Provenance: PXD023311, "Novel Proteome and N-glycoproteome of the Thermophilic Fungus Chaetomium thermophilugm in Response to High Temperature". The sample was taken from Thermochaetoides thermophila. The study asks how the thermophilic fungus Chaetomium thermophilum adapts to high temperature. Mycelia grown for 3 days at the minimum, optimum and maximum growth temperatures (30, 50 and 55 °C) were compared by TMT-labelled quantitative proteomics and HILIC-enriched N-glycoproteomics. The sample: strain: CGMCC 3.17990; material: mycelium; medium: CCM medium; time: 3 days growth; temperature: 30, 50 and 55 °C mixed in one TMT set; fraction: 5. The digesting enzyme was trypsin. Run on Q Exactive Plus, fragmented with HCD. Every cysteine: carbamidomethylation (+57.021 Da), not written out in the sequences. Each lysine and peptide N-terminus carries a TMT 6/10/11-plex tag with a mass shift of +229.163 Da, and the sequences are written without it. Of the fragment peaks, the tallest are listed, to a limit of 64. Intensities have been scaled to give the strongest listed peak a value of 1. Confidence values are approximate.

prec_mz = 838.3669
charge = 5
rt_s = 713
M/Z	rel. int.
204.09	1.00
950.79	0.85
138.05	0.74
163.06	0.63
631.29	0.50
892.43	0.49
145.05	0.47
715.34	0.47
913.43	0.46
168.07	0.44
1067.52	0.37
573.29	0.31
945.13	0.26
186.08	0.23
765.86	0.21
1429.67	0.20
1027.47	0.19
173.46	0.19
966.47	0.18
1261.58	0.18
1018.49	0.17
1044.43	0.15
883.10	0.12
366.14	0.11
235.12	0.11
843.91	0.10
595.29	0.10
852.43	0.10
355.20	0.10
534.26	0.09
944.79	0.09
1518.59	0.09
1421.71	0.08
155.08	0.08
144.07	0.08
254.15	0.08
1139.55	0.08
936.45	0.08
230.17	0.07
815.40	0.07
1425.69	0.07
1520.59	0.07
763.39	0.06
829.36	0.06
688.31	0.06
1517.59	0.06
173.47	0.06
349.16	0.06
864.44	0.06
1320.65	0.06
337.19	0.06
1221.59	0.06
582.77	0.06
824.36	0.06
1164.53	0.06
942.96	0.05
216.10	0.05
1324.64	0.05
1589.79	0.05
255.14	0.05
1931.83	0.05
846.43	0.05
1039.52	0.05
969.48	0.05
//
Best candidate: GN[Glycan:HexNAc2Hex7]FTNTPGVTPAPHNPQDHFNR 90%
Monoisotopic mass: 4186.8175 Da
Error: -4.6 ppm
Source protein: Uncharacterized protein (CTHT_0064040, G0SEK2)
Position in protein: 54-75
Protein's organism: Chaetomium thermophilum
Fragment assignments: [(138.05, "ox HexNAc fragment"), (144.07, "ox HexNAc fragment"), (155.08, "internal PG"), (168.07, "ox HexNAc-2H2O"), (186.08, "ox HexNAc-H2O"), (204.09, "ox HexNAc"), (216.10, "internal TN"), (230.17, "cleaved tag"), (235.12, "internal PH"), (254.15, "internal PGV"), (349.16, "internal PHN"), (355.20, "internal TPGV"), (366.14, "ox HexHexNAc"), (573.29, "y4"), (582.77, "y9^2+"), (595.29, "y16^3+"), (631.29, "y10^2+"), (688.31, "y5"), (715.34, "y12^2+"), (763.39, "b5"), (765.86, "y13^2+"), (815.40, "y14^2+"), (843.91, "y15^2+"), (846.43, "b6-H2O"), (864.44, "b6"), (883.10, "Y0^3+"), (892.43, "y16^2+"), (913.43, "y7"), (942.96, "y17^2+"), (950.79, "Y1^3+"), (1018.49, "Y2^3+"), (1027.47, "y8"), (1164.53, "y9"), (1261.58, "y10"), (1425.69, "Y1^2+"), (1429.67, "y12")]